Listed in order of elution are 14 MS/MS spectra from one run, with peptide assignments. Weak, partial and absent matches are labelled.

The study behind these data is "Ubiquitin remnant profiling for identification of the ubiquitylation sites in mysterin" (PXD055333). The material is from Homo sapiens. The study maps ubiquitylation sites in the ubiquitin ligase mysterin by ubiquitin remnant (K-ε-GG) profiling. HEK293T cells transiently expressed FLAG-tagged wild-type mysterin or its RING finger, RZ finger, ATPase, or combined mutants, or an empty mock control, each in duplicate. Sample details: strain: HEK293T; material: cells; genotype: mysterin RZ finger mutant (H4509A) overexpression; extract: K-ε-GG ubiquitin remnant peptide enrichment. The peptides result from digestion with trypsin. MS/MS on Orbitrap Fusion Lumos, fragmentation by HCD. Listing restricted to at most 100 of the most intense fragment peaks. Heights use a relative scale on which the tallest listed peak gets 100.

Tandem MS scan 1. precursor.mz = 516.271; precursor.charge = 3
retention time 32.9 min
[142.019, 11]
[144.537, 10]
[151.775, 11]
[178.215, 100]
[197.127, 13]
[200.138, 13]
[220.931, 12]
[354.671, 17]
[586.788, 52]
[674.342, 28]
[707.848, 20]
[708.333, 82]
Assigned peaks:
y6: 708.333
y11++: 674.342
y6++: 354.671
b2: 200.138
Hits:
1. AKPVNSK(gg)PDSAYR: 55%

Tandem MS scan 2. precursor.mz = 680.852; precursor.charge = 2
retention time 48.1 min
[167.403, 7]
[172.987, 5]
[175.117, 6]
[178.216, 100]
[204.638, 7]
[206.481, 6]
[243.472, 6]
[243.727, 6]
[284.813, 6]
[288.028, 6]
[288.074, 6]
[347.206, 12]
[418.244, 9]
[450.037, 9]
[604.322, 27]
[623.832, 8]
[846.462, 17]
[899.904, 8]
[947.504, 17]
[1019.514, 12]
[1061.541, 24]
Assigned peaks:
y5: 604.322
y8: 1061.541
y6: 846.462
y7: 947.504
y3: 347.206
y4: 418.244
y1: 175.117
Hits:
1. ADINTK(gg)WAATR: 99%

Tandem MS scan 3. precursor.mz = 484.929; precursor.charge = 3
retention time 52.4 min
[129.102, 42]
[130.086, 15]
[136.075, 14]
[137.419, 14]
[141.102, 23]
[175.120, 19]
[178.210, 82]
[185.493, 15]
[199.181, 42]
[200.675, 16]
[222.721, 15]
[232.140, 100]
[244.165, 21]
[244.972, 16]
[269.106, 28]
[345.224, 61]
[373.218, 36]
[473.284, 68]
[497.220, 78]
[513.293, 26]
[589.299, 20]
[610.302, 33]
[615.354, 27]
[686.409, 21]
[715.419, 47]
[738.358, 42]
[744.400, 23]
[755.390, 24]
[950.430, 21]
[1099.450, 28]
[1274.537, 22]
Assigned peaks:
y2: 232.140
b4: 497.220
y4: 473.284
y3: 345.224
y5: 715.419
b6: 738.358
b5: 610.302
b2: 269.106
y1: 175.120
Hits:
1. HMLDLQK(gg)QLGR: 99%

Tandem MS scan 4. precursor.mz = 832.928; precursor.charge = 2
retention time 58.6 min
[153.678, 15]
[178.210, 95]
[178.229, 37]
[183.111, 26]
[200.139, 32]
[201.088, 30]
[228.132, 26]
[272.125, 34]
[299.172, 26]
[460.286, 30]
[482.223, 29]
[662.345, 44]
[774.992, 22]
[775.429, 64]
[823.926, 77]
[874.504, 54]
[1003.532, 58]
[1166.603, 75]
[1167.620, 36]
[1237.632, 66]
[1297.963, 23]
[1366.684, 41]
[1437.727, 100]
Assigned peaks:
y12: 1437.727
prec-H2O++: 823.926
y9: 1166.603
y10: 1237.632
y6: 775.429
y8: 1003.532
y7: 874.504
y5: 662.345
y11: 1366.684
internal AEA: 272.125
a2: 200.139
internal AE: 201.088
y3: 460.286
b5-NH3: 482.223
b3: 299.172
b2: 228.132
Hits:
1. QVAEAYEVLSDAK(gg)K: 90%
2. QVAEAYEVLSDAKK(gg): 10%

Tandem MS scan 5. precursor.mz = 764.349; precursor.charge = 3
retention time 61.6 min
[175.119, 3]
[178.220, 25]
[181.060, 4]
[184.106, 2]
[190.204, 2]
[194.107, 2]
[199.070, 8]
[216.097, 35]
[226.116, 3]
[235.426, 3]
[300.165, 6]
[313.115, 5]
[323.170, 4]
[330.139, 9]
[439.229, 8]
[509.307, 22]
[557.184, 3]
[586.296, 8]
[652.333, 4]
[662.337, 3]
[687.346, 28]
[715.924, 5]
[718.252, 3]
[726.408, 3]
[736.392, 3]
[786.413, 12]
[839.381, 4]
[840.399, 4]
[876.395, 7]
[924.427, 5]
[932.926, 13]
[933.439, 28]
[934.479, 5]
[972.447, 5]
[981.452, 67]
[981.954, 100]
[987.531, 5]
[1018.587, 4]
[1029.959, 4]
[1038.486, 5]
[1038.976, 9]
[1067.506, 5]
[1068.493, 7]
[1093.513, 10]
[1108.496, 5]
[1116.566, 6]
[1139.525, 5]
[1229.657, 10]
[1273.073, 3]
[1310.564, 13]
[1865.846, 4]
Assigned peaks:
y15++ isotope: 981.954
y15++: 981.452
b2: 216.097
y5: 687.346
y10: 1310.564
y14++: 932.926
y6: 786.413
y8: 1093.513
b3: 330.139
y3: 439.229
b2-NH3: 199.070
y4: 586.296
internal K(gg)G: 300.165
b9: 1038.486
b3-NH3: 313.115
y15-H2O++: 972.447
y16-NH3++: 1029.959
internal PPQ: 323.170
internal PQ: 226.116
y1: 175.119
Hits:
1. SQNPPQSK(gg)GC(cam)C(cam)FVTFYTR: 99%

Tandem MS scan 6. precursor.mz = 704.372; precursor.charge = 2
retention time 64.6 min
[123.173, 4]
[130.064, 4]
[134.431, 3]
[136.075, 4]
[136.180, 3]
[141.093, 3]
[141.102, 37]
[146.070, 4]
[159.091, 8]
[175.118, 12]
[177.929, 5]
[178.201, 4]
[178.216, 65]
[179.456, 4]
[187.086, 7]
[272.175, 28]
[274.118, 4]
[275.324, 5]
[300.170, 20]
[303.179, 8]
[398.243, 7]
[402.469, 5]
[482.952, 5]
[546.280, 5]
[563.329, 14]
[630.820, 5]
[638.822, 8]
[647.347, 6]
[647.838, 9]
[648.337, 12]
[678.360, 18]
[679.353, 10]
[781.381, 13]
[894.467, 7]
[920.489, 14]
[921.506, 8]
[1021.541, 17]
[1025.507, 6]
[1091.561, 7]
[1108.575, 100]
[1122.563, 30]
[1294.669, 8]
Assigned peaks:
y8: 1108.575
a2: 272.175
b2: 300.170
y5: 678.360
y7: 1021.541
y4: 563.329
y6: 920.489
y1: 175.118
y9++ isotope: 648.337
y9++: 647.838
y9: 1294.669
imm W: 159.091
y9-H2O++: 638.822
y2: 303.179
y8-NH3: 1091.561
y8-NH3++: 546.280
internal WS: 274.118
Hits:
1. IWSTK(gg)DFLQR: 99%

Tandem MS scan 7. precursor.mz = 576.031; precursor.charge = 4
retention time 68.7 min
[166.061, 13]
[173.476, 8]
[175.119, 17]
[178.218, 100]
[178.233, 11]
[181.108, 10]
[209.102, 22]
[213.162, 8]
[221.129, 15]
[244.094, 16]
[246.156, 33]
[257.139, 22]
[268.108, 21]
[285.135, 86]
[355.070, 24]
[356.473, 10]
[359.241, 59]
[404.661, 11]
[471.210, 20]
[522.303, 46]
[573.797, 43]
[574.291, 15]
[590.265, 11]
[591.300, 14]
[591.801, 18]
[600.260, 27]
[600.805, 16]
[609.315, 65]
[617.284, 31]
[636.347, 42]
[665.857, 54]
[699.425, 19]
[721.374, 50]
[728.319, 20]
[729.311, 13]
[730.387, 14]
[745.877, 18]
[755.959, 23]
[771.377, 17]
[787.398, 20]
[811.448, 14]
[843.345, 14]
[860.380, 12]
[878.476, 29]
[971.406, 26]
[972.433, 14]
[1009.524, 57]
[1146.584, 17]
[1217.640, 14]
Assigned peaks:
b2: 285.135
y9++: 609.315
y3: 359.241
y7: 1009.524
y10++: 665.857
y11-NH3++: 721.374
y4: 522.303
y8++: 573.797
y5: 636.347
y2: 246.156
y6: 878.476
b4: 600.260
b7: 971.406
internal AH: 209.102
a2: 257.139
b5: 728.319
b3: 471.210
y12++: 787.398
y1: 175.119
y8: 1146.584
y9-NH3++: 600.805
internal QD: 244.094
b6: 843.345
internal AH-CO: 181.108
Hits:
1. FHWEQDQIAHMK(gg)NYIAR: 99%

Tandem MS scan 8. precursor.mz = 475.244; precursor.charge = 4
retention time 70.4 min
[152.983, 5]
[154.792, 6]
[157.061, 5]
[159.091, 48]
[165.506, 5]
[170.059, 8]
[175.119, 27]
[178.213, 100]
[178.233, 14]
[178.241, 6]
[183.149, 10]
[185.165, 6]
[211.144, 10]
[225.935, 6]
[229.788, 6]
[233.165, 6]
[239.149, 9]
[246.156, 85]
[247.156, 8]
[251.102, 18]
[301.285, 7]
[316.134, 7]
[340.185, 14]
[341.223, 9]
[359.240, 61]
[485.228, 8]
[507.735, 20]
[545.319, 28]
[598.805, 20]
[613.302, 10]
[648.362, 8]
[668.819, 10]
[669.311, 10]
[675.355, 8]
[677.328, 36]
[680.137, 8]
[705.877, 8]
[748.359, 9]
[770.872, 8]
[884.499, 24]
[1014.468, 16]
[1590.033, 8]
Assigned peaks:
y2: 246.156
y3: 359.240
imm W: 159.091
b11++: 677.328
y4: 545.319
y1: 175.119
y7: 884.499
b8++: 507.735
b8: 1014.468
internal PLE: 340.185
internal PL-CO: 183.149
internal PL: 211.144
b2-H2O: 239.149
Hits:
1. KQEESQFHPLEWLAR: 90%

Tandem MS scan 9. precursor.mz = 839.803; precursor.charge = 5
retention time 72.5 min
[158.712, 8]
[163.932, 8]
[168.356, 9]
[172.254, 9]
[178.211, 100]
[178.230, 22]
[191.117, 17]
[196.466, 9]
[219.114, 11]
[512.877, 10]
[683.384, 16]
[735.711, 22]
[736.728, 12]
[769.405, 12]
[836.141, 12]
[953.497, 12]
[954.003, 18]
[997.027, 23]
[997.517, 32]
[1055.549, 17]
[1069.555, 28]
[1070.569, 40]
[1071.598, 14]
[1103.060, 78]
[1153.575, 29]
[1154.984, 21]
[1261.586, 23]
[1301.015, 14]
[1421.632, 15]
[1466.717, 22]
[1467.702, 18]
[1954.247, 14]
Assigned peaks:
y19++: 1103.060
y20++: 1153.575
b11: 1261.586
y17++: 997.027
y19+++: 735.711
y12: 1466.717
y25++: 1467.702
y16++ isotope: 954.003
a2: 191.117
b12: 1421.632
y16++: 953.497
y20+++: 769.405
b2: 219.114
Hits:
1. AFQYVETHGEVC(cam)PANWTPDSPTIKPSPAASK(gg)EYFQK: 50%
2. AFQYVETHGEVC(cam)PANWTPDSPTIKPSPAASKEYFQK(gg): 5%

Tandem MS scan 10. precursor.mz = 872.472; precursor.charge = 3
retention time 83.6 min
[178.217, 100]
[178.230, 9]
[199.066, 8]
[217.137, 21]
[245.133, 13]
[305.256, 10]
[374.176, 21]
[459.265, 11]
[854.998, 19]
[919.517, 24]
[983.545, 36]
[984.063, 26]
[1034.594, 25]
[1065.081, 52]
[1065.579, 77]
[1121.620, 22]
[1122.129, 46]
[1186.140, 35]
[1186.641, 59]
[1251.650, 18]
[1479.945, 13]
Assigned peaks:
y17++ isotope: 1065.579
y19++ isotope: 1186.641
y17++: 1065.081
y18++ isotope: 1122.129
y16++: 983.545
y19++: 1186.140
y10: 1034.594
y15++: 919.517
y18++: 1121.620
b3: 374.176
a2: 217.137
y14++: 854.998
y20++: 1251.650
b2: 245.133
Hits:
1. LMEIYQEK(gg)LYRPPPVLDALGR: 90%

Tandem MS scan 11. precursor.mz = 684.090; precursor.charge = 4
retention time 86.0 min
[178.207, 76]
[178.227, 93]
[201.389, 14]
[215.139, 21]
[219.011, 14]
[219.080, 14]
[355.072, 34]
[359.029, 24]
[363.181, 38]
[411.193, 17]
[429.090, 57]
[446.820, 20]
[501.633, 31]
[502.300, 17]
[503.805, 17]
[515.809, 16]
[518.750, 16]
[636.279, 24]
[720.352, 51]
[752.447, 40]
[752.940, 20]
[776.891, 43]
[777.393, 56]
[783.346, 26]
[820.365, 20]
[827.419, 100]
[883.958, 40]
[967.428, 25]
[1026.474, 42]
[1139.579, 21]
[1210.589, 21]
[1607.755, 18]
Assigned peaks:
y15++: 827.419
y14++ isotope: 777.393
y13++: 720.352
y14++: 776.891
y9: 1026.474
y16++: 883.958
y3: 363.181
y7: 783.346
b8: 967.428
y6: 636.279
y11: 1210.589
internal LT: 215.139
b7: 820.365
b2: 219.080
Hits:
1. MSK(gg)STGNFLTLTQAIDKFSADGMR: 90%

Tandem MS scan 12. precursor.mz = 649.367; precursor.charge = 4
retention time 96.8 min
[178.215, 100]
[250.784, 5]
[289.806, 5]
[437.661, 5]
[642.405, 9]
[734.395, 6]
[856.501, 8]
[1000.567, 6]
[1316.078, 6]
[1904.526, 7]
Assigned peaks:
y4: 642.405
y6: 856.501
y11-NH3++: 734.395
Hits:
1. WLSPSSILLLQQMLQVDPKK(gg)R: 30%
2. WLSPSSILLLQQMLQVDPK(gg)KR: 30%

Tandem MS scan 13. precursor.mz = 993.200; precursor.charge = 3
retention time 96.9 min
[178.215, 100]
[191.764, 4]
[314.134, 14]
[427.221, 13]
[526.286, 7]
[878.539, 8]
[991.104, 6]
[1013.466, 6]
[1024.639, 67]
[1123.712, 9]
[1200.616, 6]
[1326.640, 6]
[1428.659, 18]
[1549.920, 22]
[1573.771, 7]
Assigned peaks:
y9: 1024.639
y14: 1549.920
b12: 1428.659
internal PTD: 314.134
internal DIPT: 427.221
y10: 1123.712
internal PTDLV: 526.286
Hits:
1. SSGQLNK(gg)QENDIPTDLVPVNLLLEVK: 60%

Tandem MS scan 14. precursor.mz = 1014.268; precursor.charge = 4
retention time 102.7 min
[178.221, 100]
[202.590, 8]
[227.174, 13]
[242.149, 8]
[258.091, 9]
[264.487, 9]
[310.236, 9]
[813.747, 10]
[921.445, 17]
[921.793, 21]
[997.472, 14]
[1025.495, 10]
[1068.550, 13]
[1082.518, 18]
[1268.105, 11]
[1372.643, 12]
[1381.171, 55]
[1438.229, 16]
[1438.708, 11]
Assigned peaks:
y22++: 1381.171
y8: 997.472
b2: 227.174
y22-NH3++: 1372.643
y20++: 1268.105
y16++: 1025.495
Hits:
1. ILLLQNDPC(cam)LLPEVC(cam)LLYNK(gg)GEALYGYC(cam)NLKDK: 60%